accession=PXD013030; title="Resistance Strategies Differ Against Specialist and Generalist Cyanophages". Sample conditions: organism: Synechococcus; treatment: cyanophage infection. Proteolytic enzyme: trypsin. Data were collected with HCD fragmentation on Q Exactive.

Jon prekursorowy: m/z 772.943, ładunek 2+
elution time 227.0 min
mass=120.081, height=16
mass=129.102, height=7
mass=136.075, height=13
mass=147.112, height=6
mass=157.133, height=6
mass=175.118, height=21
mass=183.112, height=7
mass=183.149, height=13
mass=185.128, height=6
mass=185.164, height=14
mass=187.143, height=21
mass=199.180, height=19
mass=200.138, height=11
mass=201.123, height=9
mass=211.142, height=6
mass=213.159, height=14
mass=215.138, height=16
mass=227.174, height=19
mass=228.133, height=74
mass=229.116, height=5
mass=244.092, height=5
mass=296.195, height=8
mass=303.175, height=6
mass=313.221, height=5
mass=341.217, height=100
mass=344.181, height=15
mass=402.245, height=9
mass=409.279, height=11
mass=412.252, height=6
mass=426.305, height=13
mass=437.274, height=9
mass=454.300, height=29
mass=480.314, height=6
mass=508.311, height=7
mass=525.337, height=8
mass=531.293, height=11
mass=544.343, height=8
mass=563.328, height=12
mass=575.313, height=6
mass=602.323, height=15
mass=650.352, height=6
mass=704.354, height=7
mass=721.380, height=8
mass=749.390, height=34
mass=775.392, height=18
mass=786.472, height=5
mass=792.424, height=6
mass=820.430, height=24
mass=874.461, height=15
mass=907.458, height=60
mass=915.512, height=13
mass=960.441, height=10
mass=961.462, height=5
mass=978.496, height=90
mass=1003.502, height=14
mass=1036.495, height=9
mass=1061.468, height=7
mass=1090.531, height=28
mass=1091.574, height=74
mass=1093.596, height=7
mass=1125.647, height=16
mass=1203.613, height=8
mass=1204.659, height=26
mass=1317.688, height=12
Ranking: {"LNLLLASAFAEVQR": "99%"}
Elemental formula: C70H117N19O20; Calculated monoisotopic mass: 1543.8722 Da; Backbone bonds with an ion: 11 of 13; Residues the ladder does not order: L1-N2, A10-E11
Labelled peaks: y1 175.118, y2 303.175, y3 402.245, y5 602.323, y6 749.390, y7 820.430, y8 907.458, y9 978.496, y10 1091.574, y11 1204.659, b2 228.133, b3 341.217, b4 454.300, y9-NH3 961.462, b4-NH3 437.274, a2 200.138, a3 313.221, a4 426.305, int LA-CO 157.133, int LA 185.128, int LL-CO 199.180, int EV-CO 201.123, int LL 227.174, int EV 229.116, imm(F) 120.081
Probable second peptide in the scan: LVTYGIVAGDVTPIEEIGVIGAK (3+), giving y1 147.112, b2 213.159, y6 544.343, y8 786.472, y9 915.512, y11 1125.647